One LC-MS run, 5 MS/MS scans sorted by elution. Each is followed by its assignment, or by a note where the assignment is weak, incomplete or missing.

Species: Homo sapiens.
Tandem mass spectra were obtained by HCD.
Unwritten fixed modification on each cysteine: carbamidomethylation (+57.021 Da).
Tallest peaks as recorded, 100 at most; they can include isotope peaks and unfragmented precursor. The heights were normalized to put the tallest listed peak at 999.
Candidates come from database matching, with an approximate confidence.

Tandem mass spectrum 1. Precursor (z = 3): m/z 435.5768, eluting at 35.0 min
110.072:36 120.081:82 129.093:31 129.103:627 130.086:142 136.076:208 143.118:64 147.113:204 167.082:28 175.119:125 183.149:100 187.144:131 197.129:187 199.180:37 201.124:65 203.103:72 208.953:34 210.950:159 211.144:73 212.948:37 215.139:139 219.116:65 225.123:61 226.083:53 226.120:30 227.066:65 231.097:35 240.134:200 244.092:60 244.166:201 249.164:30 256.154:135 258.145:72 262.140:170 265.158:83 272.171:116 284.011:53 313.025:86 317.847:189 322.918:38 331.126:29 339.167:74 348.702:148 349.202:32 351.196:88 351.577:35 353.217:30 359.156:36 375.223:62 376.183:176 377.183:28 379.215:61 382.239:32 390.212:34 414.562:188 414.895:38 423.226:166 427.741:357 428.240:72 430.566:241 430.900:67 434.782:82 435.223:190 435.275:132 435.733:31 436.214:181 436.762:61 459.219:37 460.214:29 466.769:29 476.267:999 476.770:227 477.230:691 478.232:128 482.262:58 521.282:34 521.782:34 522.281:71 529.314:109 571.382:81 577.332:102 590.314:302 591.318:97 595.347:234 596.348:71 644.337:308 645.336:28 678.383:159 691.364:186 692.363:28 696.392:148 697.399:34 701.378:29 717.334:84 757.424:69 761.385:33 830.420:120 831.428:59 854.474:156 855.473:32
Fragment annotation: 147.113 y1 +K | 262.140 y2 +D | 376.183 y3 +N | 477.230 y4 +T | 590.314 y5 +I | 691.364 y6 +T | 466.769 y8 2+ +KI | 258.145 b2 +KE | 129.103 y1-H2O | 130.086 y1-NH3 | 359.156 y3-NH3 | 459.219 y4-H2O | 240.134 b2-H2O | 331.126 int TND | 377.183 y3 isotope | 478.232 y4 isotope | 591.318 y5 isotope | 692.363 y6 isotope
Proposed peptides:
- KEN(deam)KITITNDK	60%
- KENKITITNDK isolated at M+1	30%

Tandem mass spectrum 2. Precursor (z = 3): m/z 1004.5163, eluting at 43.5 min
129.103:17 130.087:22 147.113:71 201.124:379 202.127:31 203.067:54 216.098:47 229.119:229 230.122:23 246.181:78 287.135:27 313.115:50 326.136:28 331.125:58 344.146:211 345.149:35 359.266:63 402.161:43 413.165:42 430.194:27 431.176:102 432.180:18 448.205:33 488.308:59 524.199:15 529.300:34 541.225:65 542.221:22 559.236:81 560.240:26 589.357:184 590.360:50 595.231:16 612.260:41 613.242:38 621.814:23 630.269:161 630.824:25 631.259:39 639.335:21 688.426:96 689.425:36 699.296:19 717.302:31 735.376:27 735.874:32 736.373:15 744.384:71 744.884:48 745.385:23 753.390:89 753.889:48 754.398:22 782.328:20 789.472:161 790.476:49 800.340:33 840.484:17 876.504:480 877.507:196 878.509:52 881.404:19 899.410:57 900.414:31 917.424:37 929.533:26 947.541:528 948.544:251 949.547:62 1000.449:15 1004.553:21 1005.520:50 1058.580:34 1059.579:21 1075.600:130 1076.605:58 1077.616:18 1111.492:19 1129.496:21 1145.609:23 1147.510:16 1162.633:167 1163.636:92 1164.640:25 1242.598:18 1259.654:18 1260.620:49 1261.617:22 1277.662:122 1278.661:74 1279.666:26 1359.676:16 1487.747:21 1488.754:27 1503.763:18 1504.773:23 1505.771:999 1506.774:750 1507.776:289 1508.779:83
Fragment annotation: 147.113 y1 +K | 246.181 y2 +V | 359.266 y3 +I | 488.308 y4 +E | 589.357 y5 +T | 688.426 y6 +V | 789.472 y7 +T | 876.504 y8 +S | 947.541 y9 +A | 1075.600 y10 +Q | 1162.633 y11 +S | 229.119 b2 +LD | 129.103 y1-H2O | 130.087 y1-NH3 | 929.533 y9-H2O | 1058.580 y10-NH3 | 529.300 y10-H2O 2+ | 1145.609 y11-NH3 | 201.124 a2 | 216.098 int SQ | 287.135 int SQA | 202.127 a2 isotope | 230.122 b2 isotope | 590.360 y5 isotope | 689.425 y6 isotope | 790.476 y7 isotope | 877.507 y8 isotope | 878.509 y8 2nd isotope | 948.544 y9 isotope | 949.547 y9 2nd isotope | 1059.579 y10-NH3 isotope | 1076.605 y10 isotope | 1077.616 y10 2nd isotope | 1163.636 y11 isotope | 1164.640 y11 2nd isotope
Proposed peptides:
- LDKLN(deam)FEAINFCRGLGSQASTVTEIVK	45%
- LDKLNFEAIN(deam)FCRGLGSQASTVTEIVK	25%
- LDKLNFEAINFCRGLGSQASTVTEIVK isolated at M+1	10%
Taxon: Homo sapiens

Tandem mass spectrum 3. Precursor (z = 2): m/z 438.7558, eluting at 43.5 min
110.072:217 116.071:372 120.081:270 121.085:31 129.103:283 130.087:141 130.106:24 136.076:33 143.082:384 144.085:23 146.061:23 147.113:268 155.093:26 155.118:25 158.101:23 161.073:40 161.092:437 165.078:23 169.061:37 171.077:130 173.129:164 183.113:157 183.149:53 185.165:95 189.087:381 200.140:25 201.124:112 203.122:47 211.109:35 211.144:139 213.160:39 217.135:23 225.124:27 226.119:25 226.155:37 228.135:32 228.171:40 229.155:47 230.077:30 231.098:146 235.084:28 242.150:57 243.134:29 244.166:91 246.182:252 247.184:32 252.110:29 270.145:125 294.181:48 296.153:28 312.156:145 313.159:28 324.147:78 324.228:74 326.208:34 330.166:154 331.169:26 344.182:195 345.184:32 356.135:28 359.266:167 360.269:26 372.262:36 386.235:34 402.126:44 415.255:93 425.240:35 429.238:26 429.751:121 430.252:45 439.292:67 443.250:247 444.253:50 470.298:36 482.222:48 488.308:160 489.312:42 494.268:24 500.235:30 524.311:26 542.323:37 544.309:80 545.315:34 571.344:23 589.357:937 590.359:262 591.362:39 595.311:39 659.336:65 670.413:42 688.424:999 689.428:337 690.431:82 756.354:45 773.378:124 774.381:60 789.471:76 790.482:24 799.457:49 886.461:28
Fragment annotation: 147.113 y1 +K | 246.182 y2 +V | 359.266 y3 +I | 488.308 y4 +E | 589.357 y5 +T | 688.424 y6 +V | 789.471 y7 +T | 189.087 b2 +ST | 129.103 y1-H2O | 130.087 y1-NH3 | 228.171 y2-H2O | 229.155 y2-NH3 | 470.298 y4-H2O | 571.344 y5-H2O | 670.413 y6-H2O | 386.235 y7-H2O 2+ | 171.077 b2-H2O | 270.145 b3-H2O | 500.235 b5-H2O | 161.092 a2 | 429.751 p-H2O 2+ | 173.129 int TV-CO | 183.113 int TV-H2O | 185.165 int IV-CO | 201.124 int TV | 213.160 int IV | 225.124 int EI-H2O | 231.098 int TE | 243.134 int EI | 312.156 int VTE-H2O | 330.166 int VTE | 344.182 int TEI | 443.250 int VTEI | 130.106 y1-H2O isotope | 247.184 y2 isotope | 313.159 int VTE-H2O isotope | 331.169 int VTE isotope | 345.184 int TEI isotope | 360.269 y3 isotope | 430.252 p-H2O 2+ isotope | 444.253 int VTEI isotope | 489.312 y4 isotope | 590.359 y5 isotope | 591.362 y5 2nd isotope | 689.428 y6 isotope | 690.431 y6 2nd isotope
Proposed peptides:
- STVTEIVK	99%
Precursor error: +0.7 ppm
Bond coverage: 7 of 7
Taxon: Homo sapiens

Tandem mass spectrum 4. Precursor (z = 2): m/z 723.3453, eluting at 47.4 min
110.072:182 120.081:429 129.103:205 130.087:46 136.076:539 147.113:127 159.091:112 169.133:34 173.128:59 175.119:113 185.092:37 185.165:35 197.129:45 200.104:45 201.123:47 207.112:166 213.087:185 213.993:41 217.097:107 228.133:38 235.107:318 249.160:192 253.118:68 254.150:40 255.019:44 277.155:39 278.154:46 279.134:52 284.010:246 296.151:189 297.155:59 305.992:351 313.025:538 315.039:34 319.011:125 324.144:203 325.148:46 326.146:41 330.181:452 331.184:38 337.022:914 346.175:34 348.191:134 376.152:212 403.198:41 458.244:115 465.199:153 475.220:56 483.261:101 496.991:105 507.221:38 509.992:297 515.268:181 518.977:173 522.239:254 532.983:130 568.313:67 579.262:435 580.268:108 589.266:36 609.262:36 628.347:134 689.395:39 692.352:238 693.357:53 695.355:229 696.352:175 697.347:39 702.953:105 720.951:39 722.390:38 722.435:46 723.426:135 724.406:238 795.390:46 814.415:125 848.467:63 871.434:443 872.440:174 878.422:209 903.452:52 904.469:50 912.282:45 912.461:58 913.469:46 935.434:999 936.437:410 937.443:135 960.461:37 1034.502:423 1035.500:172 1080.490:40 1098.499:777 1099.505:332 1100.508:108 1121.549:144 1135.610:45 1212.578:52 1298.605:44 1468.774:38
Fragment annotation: 147.113 y1 +K | 278.154 y2 +M | 522.239 y4 +PM(ox) | 579.262 y5 +G | 692.352 y6 +L | 878.422 y8 +GE | 935.434 y9 +G | 1098.499 y10 +Y | 1298.605 y12 +SI | 235.107 b2 +FS | 348.191 b3 +I | 129.103 y1-H2O | 130.087 y1-NH3 | 458.244 y4-CH4SO | 515.268 y5-CH4SO | 628.347 y6-CH4SO | 814.415 y8-CH4SO | 871.434 y9-CH4SO | 1034.502 y10-CH4SO | 1080.490 y10-H2O | 217.097 b2-H2O | 330.181 b3-H2O | 207.112 a2 | 120.081 imm. F | 136.076 imm. Y | 331.184 b3-H2O isotope | 580.268 y5 isotope | 693.357 y6 isotope | 872.440 y9-CH4SO isotope | 936.437 y9 isotope | 937.443 y9 2nd isotope | 1035.500 y10-CH4SO isotope | 1099.505 y10 isotope | 1100.508 y10 2nd isotope
Proposed peptides:
- FSIYGGELGPM(ox)MK	95%
Precursor error: +2.1 ppm
Bond coverage: 10 of 12
Taxon: Homo sapiens

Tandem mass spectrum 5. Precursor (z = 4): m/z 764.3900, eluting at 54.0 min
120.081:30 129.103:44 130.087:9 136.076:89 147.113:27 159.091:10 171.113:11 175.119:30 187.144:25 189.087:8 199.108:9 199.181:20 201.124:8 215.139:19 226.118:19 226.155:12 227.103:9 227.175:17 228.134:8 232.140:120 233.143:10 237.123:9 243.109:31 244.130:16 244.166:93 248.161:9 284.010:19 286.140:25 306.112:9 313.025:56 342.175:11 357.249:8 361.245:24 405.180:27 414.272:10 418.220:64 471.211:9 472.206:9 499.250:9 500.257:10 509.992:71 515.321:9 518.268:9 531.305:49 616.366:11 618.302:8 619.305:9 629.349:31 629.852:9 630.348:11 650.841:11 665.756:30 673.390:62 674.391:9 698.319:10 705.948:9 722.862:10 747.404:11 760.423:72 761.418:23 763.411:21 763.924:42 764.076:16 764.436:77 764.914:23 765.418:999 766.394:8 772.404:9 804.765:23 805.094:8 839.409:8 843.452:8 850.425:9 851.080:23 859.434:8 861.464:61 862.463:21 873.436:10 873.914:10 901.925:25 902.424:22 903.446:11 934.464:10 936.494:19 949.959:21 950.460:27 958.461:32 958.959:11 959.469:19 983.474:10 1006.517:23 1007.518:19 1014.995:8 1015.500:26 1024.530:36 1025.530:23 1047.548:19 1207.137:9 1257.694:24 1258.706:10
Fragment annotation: 147.113 y1 +K | 244.166 y2 +P | 357.249 y3 +L | 414.272 y4 +G | 515.321 y5 +T | 616.366 y6 +T | 673.390 y7 +G | 760.423 y8 +S | 861.464 y9 +T | 1024.530 y10 +Y | 129.103 y1-H2O | 130.087 y1-NH3 | 226.155 y2-H2O | 1006.517 y10-H2O | 936.494 y17-H2O 2+ | 950.460 b16-H2O 2+ | 136.076 imm. Y | 674.391 y7 isotope | 862.463 y9 isotope | 1007.518 y10-H2O isotope | 1025.530 y10 isotope
Proposed peptides:
- (ac)-QSHDCVPVLSEHPLYILYTSGTTGLPK	90%
Precursor error: +4.6 ppm
Bond coverage: 10 of 26
Taxon: Homo sapiens